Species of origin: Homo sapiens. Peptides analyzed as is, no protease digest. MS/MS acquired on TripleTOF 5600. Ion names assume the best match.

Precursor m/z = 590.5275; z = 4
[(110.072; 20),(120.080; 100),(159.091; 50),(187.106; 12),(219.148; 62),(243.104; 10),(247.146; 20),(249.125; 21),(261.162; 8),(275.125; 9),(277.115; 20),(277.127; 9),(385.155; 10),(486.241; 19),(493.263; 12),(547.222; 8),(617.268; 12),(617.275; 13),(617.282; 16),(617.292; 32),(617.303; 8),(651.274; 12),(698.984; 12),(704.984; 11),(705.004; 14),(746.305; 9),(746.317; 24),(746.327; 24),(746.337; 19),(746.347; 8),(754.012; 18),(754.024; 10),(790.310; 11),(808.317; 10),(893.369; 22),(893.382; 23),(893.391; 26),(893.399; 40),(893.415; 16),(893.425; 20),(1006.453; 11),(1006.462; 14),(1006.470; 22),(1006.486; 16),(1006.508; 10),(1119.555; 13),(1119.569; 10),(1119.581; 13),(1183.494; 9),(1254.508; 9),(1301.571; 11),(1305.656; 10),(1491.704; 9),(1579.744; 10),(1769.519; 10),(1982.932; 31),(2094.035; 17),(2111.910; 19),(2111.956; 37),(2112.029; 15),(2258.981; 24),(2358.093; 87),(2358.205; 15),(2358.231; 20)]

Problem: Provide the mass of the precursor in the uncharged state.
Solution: Computed: 2358.081 Da. Method: (m/z − 1.00728) × 4.

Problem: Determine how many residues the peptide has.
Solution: Its length is 18 residues.

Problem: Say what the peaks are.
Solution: {"y_2 +HS": 243.104, "y_4 +SR": 486.241, "y_5 +M": 617.282, "y_6 +E": 746.327, "y_7 +F": 893.391, "y_8 +L": 1006.470, "y_9 +L": 1119.555, "y_10 +W": 1305.656, "y_12 +HH": 1579.744, "y_16(3+)": 704.984, "y_17(3+) +F": 754.012, "b_2 +VF": 247.146, "a_2": 219.148, "Imm-H": 110.072, "Imm-F": 120.080, "Imm-W": 159.091}

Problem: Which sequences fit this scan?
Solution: VFESWMHHWLLFEMSRHS
Assignment confidence: high
Other contenders: none in contention

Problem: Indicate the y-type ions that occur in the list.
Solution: y2, y4, y5, y6, y7, y8, y9, y10, y12, y16 and y17.

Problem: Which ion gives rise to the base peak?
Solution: The ion observed at m/z 120.080 is Imm-F. It represents the immonium ion of phenylalanine.